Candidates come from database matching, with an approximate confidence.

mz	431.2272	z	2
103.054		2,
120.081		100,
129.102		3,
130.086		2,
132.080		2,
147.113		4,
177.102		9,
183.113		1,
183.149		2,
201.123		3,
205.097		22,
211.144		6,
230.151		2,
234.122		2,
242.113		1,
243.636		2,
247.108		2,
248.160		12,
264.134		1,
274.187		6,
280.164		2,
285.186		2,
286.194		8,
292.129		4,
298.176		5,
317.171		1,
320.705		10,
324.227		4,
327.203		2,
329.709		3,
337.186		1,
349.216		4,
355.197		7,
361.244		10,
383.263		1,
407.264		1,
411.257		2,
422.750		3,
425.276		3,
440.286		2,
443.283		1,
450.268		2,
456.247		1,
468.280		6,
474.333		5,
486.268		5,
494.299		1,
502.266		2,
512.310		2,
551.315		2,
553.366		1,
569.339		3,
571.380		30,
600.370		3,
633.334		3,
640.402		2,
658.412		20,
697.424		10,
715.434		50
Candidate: EVFPDVR (prob. 80%)
Ions assigned:
274.19: y2
486.27: y4
243.64: y4^2+
633.33: y5
317.17: y5^2+
201.12: a2
120.08: F immonium
Likely also present: FGSPLITK [z=2] - y1 147.11, b2 205.10, y2 248.16, b3 292.13, y3 361.24, b5 502.27, y5 571.38, y6 658.41, y7 715.43

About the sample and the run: Sample from Akkermansia muciniphila ATCC BAA-835. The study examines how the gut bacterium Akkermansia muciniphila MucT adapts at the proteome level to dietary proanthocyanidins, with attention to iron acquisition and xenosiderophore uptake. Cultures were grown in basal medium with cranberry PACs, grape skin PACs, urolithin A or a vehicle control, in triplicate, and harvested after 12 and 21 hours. The digest was prepared with trypsin. Fragmentation was carried out by HCD, with Orbitrap Exploris 480 as the instrument.